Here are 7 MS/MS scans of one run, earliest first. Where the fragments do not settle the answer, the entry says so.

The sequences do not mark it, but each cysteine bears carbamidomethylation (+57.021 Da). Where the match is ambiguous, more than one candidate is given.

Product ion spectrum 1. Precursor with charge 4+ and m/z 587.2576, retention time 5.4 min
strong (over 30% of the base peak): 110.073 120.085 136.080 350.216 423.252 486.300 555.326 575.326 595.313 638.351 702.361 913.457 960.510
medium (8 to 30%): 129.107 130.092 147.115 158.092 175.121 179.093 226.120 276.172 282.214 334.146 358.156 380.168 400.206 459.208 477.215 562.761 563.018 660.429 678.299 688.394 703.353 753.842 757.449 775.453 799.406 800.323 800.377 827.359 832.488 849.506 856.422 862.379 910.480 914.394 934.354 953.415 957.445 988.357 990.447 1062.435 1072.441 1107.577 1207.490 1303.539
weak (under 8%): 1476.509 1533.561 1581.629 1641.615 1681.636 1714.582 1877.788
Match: KPSGGSHGGKDES(+79.97)EGGGFGDYLK
Estimated probability: 45%
Also possible: KPSGGS(+79.97)HGGKDESEGGGFGDYLK, probability 25%; KPS(+79.97)GGSHGGKDESEGGGFGDYLK, probability 20%
The doubt is over which residue is modified.
Identified fragments (best match): 147.115 y1; 423.252 y3; 595.313 y5; 799.406 y7; 400.206 y7++; 856.422 y8; 913.457 y9; 1581.629 y14; 678.299 y13-H3PO4++; 753.842 b17-H3PO4++; 827.359 b18-H3PO4++; 562.761 precursor-H3PO4++++; 110.073 Imm-H

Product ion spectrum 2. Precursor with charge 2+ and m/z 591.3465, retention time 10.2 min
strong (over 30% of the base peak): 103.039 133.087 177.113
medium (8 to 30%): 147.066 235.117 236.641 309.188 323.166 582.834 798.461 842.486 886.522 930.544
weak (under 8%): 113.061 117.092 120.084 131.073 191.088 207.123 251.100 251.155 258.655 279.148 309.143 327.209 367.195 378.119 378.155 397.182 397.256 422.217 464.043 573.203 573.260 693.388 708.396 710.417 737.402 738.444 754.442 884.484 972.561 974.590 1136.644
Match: no peptide assigned

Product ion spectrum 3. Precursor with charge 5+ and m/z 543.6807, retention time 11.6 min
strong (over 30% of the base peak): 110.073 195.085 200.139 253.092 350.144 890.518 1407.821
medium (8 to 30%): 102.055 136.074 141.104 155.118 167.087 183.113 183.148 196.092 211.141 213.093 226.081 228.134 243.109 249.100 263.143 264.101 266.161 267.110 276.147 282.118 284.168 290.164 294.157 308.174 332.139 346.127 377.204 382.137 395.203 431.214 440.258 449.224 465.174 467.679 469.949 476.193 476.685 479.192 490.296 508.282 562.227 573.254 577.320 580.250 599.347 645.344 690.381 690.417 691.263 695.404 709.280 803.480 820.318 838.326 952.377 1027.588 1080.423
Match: NLPDHETEENQPIIGHSIIHGVHK
Estimated probability: 90%
Calculated mass: 2713.3572 Da; Bond coverage: 10 of 23; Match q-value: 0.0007
Identified fragments: 284.168 y2; 440.258 y4; 577.320 y5; 690.417 y6; 803.480 y7; 890.518 y8; 1027.588 y9; 599.347 y11++; 1407.821 y13; 469.949 y13+++; 228.134 b2; 266.161 y2-H2O; 695.404 y13-H2O++; 200.139 a2; 282.118 internal-GHS; 294.157 internal-HGV; 308.174 internal-IGH; 350.144 internal-PDH; 382.137 internal-DHE; 395.203 internal-IGHS; 431.214 internal-HGVH; 709.280 internal-PDHETE; 102.055 Imm-E; 110.073 Imm-H

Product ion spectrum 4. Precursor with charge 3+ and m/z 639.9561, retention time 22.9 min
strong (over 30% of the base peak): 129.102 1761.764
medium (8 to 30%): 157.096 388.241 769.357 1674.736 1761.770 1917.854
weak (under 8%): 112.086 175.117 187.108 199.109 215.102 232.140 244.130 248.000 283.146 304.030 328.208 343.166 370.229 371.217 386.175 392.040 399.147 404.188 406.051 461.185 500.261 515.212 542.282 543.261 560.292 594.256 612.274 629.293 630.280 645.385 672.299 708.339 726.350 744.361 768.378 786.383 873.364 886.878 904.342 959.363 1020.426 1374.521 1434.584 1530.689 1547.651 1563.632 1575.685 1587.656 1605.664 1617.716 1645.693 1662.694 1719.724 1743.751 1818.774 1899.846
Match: not identified

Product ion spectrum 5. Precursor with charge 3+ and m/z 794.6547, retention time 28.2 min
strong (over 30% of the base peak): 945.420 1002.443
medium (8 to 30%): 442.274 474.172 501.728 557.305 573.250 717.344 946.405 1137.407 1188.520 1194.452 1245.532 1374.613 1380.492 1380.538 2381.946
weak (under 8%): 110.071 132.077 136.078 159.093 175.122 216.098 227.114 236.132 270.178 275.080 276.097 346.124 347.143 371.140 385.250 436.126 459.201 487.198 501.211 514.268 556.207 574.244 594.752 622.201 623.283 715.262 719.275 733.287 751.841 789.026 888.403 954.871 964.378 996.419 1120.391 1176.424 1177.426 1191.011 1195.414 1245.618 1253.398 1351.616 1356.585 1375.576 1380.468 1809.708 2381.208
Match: none found

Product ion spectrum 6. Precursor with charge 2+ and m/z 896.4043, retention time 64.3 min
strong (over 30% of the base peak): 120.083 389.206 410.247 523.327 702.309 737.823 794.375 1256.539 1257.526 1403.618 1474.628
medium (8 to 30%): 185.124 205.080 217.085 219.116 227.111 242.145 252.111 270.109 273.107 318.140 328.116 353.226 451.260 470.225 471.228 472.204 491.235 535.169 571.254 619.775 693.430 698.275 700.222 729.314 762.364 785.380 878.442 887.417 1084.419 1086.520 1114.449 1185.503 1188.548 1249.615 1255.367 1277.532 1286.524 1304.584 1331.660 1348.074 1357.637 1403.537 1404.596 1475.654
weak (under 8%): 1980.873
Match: TDTGLSDTHDAAAFALGE
Estimated probability: 90%
Calculated mass: 1790.7959 Da; Bond coverage: 8 of 17; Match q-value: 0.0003
Identified fragments: 205.080 y2; 389.206 y4; 1304.584 y13; 217.085 b2; 1114.449 b11; 1185.503 b12; 1256.539 b13; 1403.618 b14; 702.309 b14++; 1474.628 b15; 737.823 b15++; 794.375 b16++; 470.225 b5-H2O; 619.775 b13-H2O++; 887.417 precursor-H2O++; 120.083 Imm-F

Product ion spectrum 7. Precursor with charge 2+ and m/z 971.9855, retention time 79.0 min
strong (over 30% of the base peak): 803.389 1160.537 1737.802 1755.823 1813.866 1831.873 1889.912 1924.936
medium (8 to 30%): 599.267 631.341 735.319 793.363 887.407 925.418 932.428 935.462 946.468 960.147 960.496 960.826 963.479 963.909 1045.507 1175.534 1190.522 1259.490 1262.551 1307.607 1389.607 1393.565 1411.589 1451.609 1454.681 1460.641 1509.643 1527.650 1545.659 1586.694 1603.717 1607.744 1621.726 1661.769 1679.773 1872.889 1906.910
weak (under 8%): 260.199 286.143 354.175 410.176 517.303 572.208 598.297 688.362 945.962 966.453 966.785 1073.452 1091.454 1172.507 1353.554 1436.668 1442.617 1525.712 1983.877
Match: no confident match

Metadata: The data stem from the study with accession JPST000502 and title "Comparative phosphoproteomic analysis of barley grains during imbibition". The sample was digested using trypsin. Instrument: TripleTOF 5600.